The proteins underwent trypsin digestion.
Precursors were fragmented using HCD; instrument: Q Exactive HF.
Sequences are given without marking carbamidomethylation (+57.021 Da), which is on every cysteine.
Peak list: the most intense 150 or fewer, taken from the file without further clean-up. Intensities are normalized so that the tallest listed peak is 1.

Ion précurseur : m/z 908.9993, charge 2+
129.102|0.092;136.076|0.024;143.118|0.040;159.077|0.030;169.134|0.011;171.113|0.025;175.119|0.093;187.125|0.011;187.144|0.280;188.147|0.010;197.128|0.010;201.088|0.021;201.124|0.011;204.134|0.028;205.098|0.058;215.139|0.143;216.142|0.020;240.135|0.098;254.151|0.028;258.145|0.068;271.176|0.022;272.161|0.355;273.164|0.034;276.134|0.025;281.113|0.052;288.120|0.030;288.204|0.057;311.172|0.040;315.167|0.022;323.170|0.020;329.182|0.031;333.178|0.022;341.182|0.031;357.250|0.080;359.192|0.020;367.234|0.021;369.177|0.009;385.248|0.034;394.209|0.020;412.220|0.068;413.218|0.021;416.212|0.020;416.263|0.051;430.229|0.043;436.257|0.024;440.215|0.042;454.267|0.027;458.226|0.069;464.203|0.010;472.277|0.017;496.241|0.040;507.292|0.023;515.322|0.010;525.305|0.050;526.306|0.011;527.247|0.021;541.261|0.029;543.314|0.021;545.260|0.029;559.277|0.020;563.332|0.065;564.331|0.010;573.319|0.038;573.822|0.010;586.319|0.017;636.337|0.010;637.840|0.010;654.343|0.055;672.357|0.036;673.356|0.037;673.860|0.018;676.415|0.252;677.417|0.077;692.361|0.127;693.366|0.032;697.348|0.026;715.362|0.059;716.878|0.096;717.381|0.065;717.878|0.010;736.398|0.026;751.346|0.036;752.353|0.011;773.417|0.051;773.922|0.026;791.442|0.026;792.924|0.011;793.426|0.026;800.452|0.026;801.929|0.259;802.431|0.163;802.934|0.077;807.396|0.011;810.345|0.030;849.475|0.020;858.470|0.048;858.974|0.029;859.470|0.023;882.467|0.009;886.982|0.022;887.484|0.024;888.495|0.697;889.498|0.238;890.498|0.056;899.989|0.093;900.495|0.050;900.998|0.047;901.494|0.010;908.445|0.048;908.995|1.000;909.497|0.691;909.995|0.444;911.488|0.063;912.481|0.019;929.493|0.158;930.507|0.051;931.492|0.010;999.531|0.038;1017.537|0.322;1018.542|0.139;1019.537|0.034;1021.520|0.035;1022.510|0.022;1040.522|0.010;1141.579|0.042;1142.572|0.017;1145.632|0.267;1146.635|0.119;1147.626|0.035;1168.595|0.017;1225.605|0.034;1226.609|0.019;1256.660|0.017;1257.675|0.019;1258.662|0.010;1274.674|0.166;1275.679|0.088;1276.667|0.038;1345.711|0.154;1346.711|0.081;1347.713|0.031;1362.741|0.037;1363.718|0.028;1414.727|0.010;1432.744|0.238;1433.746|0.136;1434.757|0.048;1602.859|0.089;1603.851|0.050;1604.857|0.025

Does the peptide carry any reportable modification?
Nope.

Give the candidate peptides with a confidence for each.
TIGLSAEKEPDIFGAIR - confident, 99%

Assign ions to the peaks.
| m/z | ion |
|---|---|
| 908.995 | precursor++ |
| 888.495 | y8 |
| 909.497 | precursor++ M+1 |
| 909.995 | precursor++ M+2 |
| 272.161 | b3 |
| 1017.537 | y9 |
| 187.144 | a2 |
| 1145.632 | y10 |
| 801.929 | y15++ |
| 676.415 | y6 |
| 889.498 | y8 M+1 |
| 1432.744 | y13 |
| 1274.674 | y11 |
| 802.431 | y15++ M+1 |
| 929.493 | b9 |
| 1345.711 | y12 |
| 215.139 | b2 |
| 1018.542 | y9 M+1 |
| 1433.746 | y13 M+1 |
| 692.361 | b13-H2O++ |
| 1146.635 | y10 M+1 |
| 240.135 | internal EK-H2O |
| 716.878 | y13++ |
| 175.119 | y1 |
| 899.989 | precursor-H2O++ |
| 1602.859 | y15 |
| 1275.679 | y11 M+1 |
| 1346.711 | y12 M+1 |
| 357.250 | a4 |
| 802.934 | y15++ M+2 |
| 677.417 | y6 M+1 |
| 458.226 | internal AEKE |
| 258.145 | internal EK |
| 563.332 | y5 |
| 717.381 | y13++ M+1 |
| 911.488 | b9-H2O |
| 288.204 | y2 |
| 890.498 | y8 M+2 |
| 654.343 | b7-H2O |
| 773.417 | y14++ |
| 416.263 | y4 |
| 525.305 | b6-H2O |
| 900.495 | precursor-H2O++ M+1 |
| 1603.851 | y15 M+1 |
| 1434.757 | y13 M+2 |
| 858.470 | y16++ |
| 900.998 | precursor-H2O++ M+2 |
| 1141.579 | b11 |
| 143.118 | internal IG-CO |
| 311.172 | internal AEK-H2O |
| 999.531 | y9-H2O |
| 573.319 | y10++ |
| 673.356 | y12++ |
| 672.357 | b7 |
| 1019.537 | y9 M+2 |
| 385.248 | b4 |
| 273.164 | b3 M+1 |
| 1347.713 | y12 M+2 |
| 329.182 | internal AEK |
| 288.120 | internal SAE |
| 159.077 | internal SA |
| 858.974 | y16++ M+1 |
| 254.151 | b3-H2O |
| 454.267 | b5-H2O |
| 800.452 | b8 |
| 773.922 | y14++ M+1 |
| 791.442 | y7 |
| 1604.857 | y15 M+2 |
| 171.113 | internal IG |
| 859.470 | y16++ M+2 |
| 271.176 | y2-NH3 |
| 367.234 | b4-H2O |
| 201.088 | internal AE |
| 543.314 | b6 |
| 416.212 | internal SAEK |
| 216.142 | b2 M+1 |
| 673.860 | y12++ M+1 |
| 1256.660 | y11-H2O |
| 472.277 | b5 |
| 792.924 | y15-H2O++ |
| 201.124 | internal LS |
| 526.306 | b6-H2O M+1 |
| 188.147 | a2 M+1 |
| 1414.727 | y13-H2O |
| 515.322 | a6 |
| 197.128 | b2-H2O |
| 717.878 | y13++ M+2 |
| 637.840 | y11++ |
| 564.331 | y5 M+1 |
| 573.822 | y10++ M+1 |
| 901.494 | a9 |
Likely co-fragmented peptide: FGASTEGFITDPVYEGK [z=2] - y2 204.134, b2 205.098, b3 276.134, y3 333.178, y4 496.241, y9 1021.520, y10 1168.595, y11 1225.605